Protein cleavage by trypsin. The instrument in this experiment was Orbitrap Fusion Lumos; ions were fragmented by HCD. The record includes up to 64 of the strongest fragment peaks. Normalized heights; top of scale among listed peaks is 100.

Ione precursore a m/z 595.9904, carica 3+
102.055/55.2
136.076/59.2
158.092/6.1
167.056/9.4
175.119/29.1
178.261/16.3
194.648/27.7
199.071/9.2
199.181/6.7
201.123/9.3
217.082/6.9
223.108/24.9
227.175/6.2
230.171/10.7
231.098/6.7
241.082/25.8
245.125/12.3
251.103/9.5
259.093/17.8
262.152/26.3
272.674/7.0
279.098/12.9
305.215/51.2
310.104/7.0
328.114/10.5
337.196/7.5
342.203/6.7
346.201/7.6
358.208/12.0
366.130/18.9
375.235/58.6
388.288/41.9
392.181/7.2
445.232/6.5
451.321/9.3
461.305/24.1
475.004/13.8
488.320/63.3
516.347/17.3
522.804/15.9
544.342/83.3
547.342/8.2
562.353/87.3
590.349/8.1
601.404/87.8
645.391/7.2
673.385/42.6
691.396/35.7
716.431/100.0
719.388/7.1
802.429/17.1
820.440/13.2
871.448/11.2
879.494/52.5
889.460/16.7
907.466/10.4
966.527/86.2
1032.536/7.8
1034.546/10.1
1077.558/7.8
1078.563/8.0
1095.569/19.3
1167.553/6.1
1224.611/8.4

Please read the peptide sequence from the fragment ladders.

The precursor ion at m/z 595.9904 carries charge 3+, so its neutral mass is 1784.949 Da.

Start at 19.018 (water plus a proton) and follow the y series from the C-terminus:
y1 175.119: +156.101 = R
y2 262.152: +87.033 = S
y3 375.235: +113.083 = L/I
y4 488.320: +113.085 = L/I
y5 601.404: +113.084 = L/I
y6 716.431: +115.027 = D
y7 879.494: +163.063 = Y
y8 966.527: +87.033 = S
y9 1095.569: +129.042 = E
y10 1224.611: +129.042 = E
From the last y ion to the intact peptide (MH+): 561.35 = a gap consistent with E + K(+304.21)

From the N-terminus, the b series, with one proton (1.007) as its origin:
b2 562.353: +561.346 = a gap consistent with E + K(+304.21)
b3 691.396: +129.043 = E
b4 820.440: +129.044 = E
b5 907.466: +87.026 = S

Sequence with mass gaps: <gap 561.346>EESYDLLLSR. Any L could be I.

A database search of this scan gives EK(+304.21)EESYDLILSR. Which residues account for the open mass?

- EK(+304.21): calculated 561.345, observed 561.346
Its calculated mass is 1784.948 Da, and the precursor gives 1784.949.

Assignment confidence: 0.99
Explained peaks: 102.06 a1 | 136.08 immonium Y | 158.09 y1-17 | 175.12 y1 | 199.07 internal-ES-18 | 199.18 internal-LI-28 | 201.12 internal-LS | 217.08 internal-ES | 223.11 internal-SY-28 | 227.18 internal-LI | 231.10 internal-EE-28 | 241.08 internal-EE-18 | 245.13 y2-17 | 251.10 internal-SY | 259.09 internal-EE | 262.15 y2 | 272.67 b2-18^2 | 279.10 internal-YD | 305.22 cleaved tag | 337.20 b3-18^2 | 342.20 internal-DLI | 346.20 b3^2 | 358.21 y3-17 | 366.13 internal-SYD | 375.24 y3 | 392.18 internal-YDL | 445.23 b5-18^2 | 488.32 y4 | 544.34 b2-18 | 562.35 b2 | 601.40 y5 | 673.39 b3-18 | 691.40 b3 | 716.43 y6 | 802.43 b4-18 | 820.44 b4 | 879.49 y7 | 889.46 b5-18 | 907.47 b5 | 966.53 y8 | 1077.56 y9-18 | 1078.56 y9-18 M+1 | 1095.57 y9 | 1167.55 b7-18 | 1224.61 y10